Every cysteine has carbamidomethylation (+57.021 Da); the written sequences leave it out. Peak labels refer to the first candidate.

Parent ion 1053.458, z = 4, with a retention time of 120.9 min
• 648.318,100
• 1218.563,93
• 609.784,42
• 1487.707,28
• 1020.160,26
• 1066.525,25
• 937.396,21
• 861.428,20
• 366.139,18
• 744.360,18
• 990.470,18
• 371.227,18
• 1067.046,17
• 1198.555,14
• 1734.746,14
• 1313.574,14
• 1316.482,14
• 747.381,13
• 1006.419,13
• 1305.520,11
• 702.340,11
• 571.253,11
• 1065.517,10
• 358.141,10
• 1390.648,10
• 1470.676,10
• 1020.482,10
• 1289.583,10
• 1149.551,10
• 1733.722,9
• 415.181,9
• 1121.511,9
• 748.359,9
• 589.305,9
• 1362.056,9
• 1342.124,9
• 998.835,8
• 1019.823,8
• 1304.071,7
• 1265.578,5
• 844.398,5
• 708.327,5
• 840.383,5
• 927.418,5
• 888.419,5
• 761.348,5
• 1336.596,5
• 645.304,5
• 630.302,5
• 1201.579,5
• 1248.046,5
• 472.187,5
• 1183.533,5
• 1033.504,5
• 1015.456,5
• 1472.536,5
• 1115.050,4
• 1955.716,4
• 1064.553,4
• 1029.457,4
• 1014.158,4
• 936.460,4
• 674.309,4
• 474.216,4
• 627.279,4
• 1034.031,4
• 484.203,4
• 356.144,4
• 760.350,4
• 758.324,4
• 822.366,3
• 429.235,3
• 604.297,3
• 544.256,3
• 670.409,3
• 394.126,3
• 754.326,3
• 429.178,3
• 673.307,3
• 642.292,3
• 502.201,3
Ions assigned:
* 356.14 = internal PEE
* 358.14 = internal PME
* 415.18 = internal PSTE
* 429.18 = internal APME
* 429.24 = internal SVIE
* 472.19 = internal PMEN
* 484.20 = internal PEEQ
* 571.25 = internal PMENV
* 609.78 = y11++
* 627.28 = internal PTAPME
* 630.30 = y6-H2O
* 645.30 = y12++
* 648.32 = y6
* 708.33 = b6
* 744.36 = y14++
* 747.38 = y7
* 822.37 = b8
* 844.40 = y8-NH3
* 861.43 = y8
* 937.40 = b9
* 990.47 = y9
* 1006.42 = b10-H3PO4
* 1121.51 = y10
* 1218.56 = y11
* 1305.52 = b23++
* 1316.48 = b12
* 1362.06 = b24++
* 1390.65 = y13
* 1470.68 = y14-NH3
* 1472.54 = b14-H3PO4
* 1487.71 = y14
* 1955.72 = b18-H3PO4
Putative peptide: SVYSDRGGDS[Phospho]PDSS[Phospho]PEEQKSVIEIPTAPMENVPSTESK picked at isotope +1, probability 70%; SVYSDRGGDS[Phospho]PDS[Phospho]SPEEQKSVIEIPTAPMENVPSTESK picked at isotope +1, probability 15%; something unlisted, probability 15%
These differ only in where the modification sits.

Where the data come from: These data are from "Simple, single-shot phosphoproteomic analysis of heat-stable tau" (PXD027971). Species in the dataset: Macaca mulatta and Rattus norvegicus. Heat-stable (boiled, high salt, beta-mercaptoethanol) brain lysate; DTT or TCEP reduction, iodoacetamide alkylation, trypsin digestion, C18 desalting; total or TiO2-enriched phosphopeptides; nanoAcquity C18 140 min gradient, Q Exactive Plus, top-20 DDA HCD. Sample conditions: material: dorsolateral prefrontal cortex; time: 19.5 years of age; age group: aged, low tau phosphorylation; extract: heat-stable fraction, TiO2 phosphopeptide enrichment. The proteins had been digested by trypsin.